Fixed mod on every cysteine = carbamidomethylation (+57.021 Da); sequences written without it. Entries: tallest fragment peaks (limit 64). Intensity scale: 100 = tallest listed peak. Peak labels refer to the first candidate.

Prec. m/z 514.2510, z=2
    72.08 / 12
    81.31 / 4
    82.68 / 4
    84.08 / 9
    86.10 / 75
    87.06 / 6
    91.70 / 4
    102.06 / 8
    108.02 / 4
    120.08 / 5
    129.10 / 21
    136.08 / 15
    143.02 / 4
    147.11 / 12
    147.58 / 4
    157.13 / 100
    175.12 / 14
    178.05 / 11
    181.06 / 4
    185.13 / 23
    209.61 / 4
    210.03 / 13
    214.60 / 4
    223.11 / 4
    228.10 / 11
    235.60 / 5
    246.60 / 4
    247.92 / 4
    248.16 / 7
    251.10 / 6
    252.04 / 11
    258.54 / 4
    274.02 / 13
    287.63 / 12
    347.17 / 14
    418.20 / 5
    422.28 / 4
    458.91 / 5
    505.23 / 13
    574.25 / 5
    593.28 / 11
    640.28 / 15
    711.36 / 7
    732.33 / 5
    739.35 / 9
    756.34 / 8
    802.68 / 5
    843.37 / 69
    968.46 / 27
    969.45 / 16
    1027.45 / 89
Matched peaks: y1 (147.11) | y2 (248.16) | y5 (593.28) | y6 (756.34) | y7 (843.37) | b2 (185.13) | y1-H2O (129.10) | a2 (157.13) | internal-SY-CO (223.11) | internal-SY (251.10) | immonium K-NH3 (84.08) | immonium L/I (86.10) | immonium E (102.06) | immonium Y (136.08)
Assignment: AISYTDETK
Confidence: high, 99%
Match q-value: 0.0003 | Source protein: Carboxypeptidase regulatory-like domain-containing protein (SAMN05444388_104406, A0A1M5N398) | Precursor neutral mass: 1026.487 Da | Order not fixed by the main ion series: A1-I2, T5-E7

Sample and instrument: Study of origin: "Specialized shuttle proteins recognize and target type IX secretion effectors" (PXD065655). The sample analysed here came from Flavobacterium johnsoniae. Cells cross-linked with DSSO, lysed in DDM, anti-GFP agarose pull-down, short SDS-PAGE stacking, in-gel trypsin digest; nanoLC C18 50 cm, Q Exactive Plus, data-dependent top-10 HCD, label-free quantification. Proteins were cut into peptides with trypsin. The experiment used Q Exactive Plus as its mass spectrometer. Multiply charged fragments may be listed at their singly charged m/z, since the data were charge-deconvoluted.